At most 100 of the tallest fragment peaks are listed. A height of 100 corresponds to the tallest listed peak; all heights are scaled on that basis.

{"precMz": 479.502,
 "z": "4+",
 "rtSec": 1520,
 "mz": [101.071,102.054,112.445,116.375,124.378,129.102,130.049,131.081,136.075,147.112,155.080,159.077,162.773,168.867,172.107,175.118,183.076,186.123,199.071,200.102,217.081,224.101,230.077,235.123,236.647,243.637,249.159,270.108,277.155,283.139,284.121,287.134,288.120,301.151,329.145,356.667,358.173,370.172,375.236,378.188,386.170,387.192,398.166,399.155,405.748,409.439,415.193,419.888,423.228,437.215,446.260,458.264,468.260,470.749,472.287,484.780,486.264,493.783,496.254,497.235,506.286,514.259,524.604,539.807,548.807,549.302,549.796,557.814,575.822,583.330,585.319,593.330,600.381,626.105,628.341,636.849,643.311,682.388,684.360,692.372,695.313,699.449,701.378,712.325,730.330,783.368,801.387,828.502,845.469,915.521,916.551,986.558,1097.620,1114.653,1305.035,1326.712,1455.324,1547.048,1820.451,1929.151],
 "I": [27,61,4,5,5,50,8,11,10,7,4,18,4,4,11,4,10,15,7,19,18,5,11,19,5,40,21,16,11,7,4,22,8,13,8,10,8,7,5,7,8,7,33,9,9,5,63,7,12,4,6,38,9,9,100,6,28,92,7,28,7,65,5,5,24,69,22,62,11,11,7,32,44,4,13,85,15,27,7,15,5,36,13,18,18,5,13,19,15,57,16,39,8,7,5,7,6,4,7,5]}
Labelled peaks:
472.287 y4
493.783 y9(2+)
636.849 y12(2+)
549.302 y10-NH3(2+)
514.259 b5
415.193 b4
557.814 y10(2+)
102.054 imm. E
915.521 y8
600.381 y5
986.558 y9
458.264 y8(2+)
699.449 y6
398.166 b4-NH3
593.330 y11(2+)
486.264 a5
497.235 b5-NH3
101.071 imm. Q
548.807 y10-H2O(2+)
287.134 SAQ internal
200.102 AQ internal
828.502 y7
712.325 b7-H2O
159.077 SA internal
730.330 b7
217.081 ES internal
270.108 ESA-H2O internal
692.372 y13-H2O(2+)
643.311 b6
186.123 b2
628.341 y12-NH3(2+)
701.378 y13(2+)
301.151 b3
131.081 SA-CO internal
172.107 AQ-CO internal
230.077 DN internal
356.667 b7-H2O(2+)
405.748 y7-H2O(2+)
358.173 KDN internal
288.120 ESA internal
329.145 DNV internal
496.254 b5-H2O
199.071 ES-H2O internal
283.139 b3-H2O
484.780 y9-H2O(2+)
783.368 b8-H2O
236.647 y4(2+)
375.236 y3
284.121 b3-NH3
Best candidate: GKDNVESAQASEVKPLRS
Assignment confidence: 98%
Explained intensity: 72% | Bonds covered: 14 of 17 | Source protein: Cadherin-17 (CDH17, Q12864) | Protein positions: 815-832 | Stretches of unproven order: G1-K2, L16-S18

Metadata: Sample organism: Homo sapiens. Spectra were acquired by HCD fragmentation.